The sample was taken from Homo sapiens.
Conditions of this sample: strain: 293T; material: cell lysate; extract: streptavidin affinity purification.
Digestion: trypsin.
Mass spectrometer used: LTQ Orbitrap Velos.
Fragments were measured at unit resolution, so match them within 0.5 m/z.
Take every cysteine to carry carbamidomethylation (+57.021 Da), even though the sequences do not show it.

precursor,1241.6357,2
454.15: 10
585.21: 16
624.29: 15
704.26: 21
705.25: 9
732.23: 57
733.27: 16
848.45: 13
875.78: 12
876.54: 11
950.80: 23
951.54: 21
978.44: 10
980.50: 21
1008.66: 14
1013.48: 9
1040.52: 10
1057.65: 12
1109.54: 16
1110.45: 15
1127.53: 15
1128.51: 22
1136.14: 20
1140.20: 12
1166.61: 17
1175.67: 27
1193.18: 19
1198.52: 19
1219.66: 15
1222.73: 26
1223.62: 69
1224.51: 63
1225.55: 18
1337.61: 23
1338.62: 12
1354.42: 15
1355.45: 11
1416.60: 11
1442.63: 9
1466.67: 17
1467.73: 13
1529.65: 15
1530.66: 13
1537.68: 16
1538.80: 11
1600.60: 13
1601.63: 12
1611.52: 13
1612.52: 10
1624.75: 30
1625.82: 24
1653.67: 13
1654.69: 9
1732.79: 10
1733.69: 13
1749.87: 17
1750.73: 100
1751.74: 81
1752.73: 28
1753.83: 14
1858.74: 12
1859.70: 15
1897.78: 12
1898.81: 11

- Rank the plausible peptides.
  FGYVDFESAEDLEK[+4.0251]ALELTGLK[+4.0251]
How sure: highly likely, 90%

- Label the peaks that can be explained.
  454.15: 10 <unassigned>
585.21: 16 <unassigned>
624.29: 15 <unassigned>
704.26: 21 <unassigned>
705.25: 9 <unassigned>
732.23: 57 <unassigned>
733.27: 16 <unassigned>
848.45: 13 <y8>
875.78: 12 <unassigned>
876.54: 11 <unassigned>
950.80: 23 <y17++>
951.54: 21 <unassigned>
978.44: 10 <unassigned>
980.50: 21 <y9>
1008.66: 14 <y18++>
1013.48: 9 <unassigned>
1040.52: 10 <unassigned>
1057.65: 12 <unassigned>
1109.54: 16 <y10>
1110.45: 15 <unassigned>
1127.53: 15 <unassigned>
1128.51: 22 <unassigned>
1136.14: 20 <unassigned>
1140.20: 12 <unassigned>
1166.61: 17 <b21++>
1175.67: 27 <unassigned>
1193.18: 19 <unassigned>
1198.52: 19 <unassigned>
1219.66: 15 <unassigned>
1222.73: 26 <y11>
1223.62: 69 <unassigned>
1224.51: 63 <unassigned>
1225.55: 18 <unassigned>
1337.61: 23 <y12>
1338.62: 12 <y12 13C>
1354.42: 15 <unassigned>
1355.45: 11 <unassigned>
1416.60: 11 <unassigned>
1442.63: 9 <unassigned>
1466.67: 17 <y13>
1467.73: 13 <y13 13C>
1529.65: 15 <unassigned>
1530.66: 13 <unassigned>
1537.68: 16 <y14>
1538.80: 11 <y14 13C>
1600.60: 13 <unassigned>
1601.63: 12 <unassigned>
1611.52: 13 <unassigned>
1612.52: 10 <unassigned>
1624.75: 30 <y15>
1625.82: 24 <y15 13C>
1653.67: 13 <unassigned>
1654.69: 9 <unassigned>
1732.79: 10 <unassigned>
1733.69: 13 <unassigned>
1749.87: 17 <unassigned>
1750.73: 100 <unassigned>
1751.74: 81 <unassigned>
1752.73: 28 <unassigned>
1753.83: 14 <y16>
1858.74: 12 <unassigned>
1859.70: 15 <unassigned>
1897.78: 12 <unassigned>
1898.81: 11 <unassigned>

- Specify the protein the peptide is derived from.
  Nucleolin (NCL, P19338), residues 349 to 370.